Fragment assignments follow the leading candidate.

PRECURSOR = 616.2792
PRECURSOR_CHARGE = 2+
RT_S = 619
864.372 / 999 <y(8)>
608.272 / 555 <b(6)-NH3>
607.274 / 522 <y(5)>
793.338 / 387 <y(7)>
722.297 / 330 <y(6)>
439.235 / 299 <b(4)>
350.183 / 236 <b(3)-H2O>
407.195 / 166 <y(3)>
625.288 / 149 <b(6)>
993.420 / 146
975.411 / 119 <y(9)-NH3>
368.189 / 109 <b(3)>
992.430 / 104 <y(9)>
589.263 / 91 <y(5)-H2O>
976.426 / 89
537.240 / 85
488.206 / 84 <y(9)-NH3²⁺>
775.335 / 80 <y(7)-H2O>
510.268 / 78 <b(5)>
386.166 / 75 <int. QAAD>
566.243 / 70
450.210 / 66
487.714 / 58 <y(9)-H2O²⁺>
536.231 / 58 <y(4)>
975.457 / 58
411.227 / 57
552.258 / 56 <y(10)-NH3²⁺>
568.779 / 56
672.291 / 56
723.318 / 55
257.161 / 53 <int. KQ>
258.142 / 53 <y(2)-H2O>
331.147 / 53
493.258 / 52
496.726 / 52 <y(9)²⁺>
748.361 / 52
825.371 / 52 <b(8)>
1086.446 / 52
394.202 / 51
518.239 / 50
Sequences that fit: {"(pyro)-QKQAADAEMEK": "confident"}
Mods: cyclisation to pyroglutamate on the N-terminus | Molecular formula: C50H82N14O20S | Explained intensity: 82% | Backbone bonds with an ion: 7 of 10 | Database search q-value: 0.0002 | Measured neutral mass: 1230.544 Da | Order not shown by the fragments: Q1-K2, M9-K11

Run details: Taxonomy: Homo sapiens. Cell lysates immunoprecipitated with anti-Golm1 mAb or IgG on beads, eluted, digested for proteomics; LC-MS/MS on Bruker timsTOF. Sample details: strain: HIEC-6; treatment: control IgG pull-down; extract: immunoprecipitation. The digestion used trypsin. Analysis was carried out on Bruker Daltonics timsTOF series.